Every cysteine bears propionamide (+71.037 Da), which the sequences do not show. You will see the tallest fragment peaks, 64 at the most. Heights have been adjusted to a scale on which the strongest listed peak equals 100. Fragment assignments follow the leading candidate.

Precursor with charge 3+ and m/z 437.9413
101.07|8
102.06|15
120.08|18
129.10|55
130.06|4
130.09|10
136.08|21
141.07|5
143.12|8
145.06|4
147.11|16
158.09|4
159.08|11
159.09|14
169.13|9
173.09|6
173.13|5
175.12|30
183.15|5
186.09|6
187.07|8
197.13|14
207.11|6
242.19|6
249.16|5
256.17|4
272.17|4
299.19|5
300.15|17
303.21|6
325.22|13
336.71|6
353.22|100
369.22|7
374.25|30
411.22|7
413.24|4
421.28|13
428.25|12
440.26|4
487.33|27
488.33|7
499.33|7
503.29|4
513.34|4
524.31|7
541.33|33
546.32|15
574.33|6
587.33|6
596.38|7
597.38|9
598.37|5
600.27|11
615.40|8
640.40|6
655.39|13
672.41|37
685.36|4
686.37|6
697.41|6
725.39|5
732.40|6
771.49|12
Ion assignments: 175.12 [y1 +R] | 303.21 [y2 +K] | 374.25 [y3 +A] | 487.33 [y4 +I] | 615.40 [y5 +Q] | 672.41 [y6 +G] | 336.71 [y6++] | 771.49 [y7 +V] | 499.33 [y9++ +LL] | 428.25 [b4] | 541.33 [b5 +L] | 640.40 [b6 +V] | 158.09 [y1-NH3] | 598.37 [y5-NH3] | 655.39 [y6-NH3] | 411.22 [b4-NH3] | 524.31 [b5-NH3] | 513.34 [a5] | 300.15 [int. GEL] | 413.24 [int. GELL] | 101.07 [immonium Q] | 102.06 [immonium E]
Possible sequences:
  KGELLVGQIAKR (99%)
Modified residues: none | Molecular formula: C58H106N18O16 | Monoisotopic mass: 1310.8034 Da | Residues whose order the peaks leave open: K1-E3

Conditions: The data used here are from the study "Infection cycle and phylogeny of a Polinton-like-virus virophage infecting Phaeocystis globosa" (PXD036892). The sample: method: Q Exactive HF. Digestion protease: trypsin. Method used for fragmentation: HCD.